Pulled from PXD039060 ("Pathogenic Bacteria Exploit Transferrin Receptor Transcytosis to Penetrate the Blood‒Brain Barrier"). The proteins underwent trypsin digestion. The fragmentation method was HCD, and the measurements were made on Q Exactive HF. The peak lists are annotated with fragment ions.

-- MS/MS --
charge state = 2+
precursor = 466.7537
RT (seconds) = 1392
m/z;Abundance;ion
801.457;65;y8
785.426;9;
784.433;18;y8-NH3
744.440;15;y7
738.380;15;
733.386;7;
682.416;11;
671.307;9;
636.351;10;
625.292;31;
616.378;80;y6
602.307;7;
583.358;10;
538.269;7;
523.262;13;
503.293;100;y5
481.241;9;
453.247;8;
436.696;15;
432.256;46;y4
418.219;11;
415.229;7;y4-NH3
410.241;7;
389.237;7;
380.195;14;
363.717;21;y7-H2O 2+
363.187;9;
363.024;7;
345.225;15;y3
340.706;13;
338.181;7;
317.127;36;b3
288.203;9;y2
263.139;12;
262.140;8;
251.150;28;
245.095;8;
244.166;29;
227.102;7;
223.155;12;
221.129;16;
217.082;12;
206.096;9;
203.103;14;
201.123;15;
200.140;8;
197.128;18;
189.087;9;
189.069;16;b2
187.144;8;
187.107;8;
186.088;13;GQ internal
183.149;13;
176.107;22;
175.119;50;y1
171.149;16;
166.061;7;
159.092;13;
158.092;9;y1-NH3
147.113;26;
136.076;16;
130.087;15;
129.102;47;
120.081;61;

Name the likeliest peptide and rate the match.
MGQLASGIR [very strong]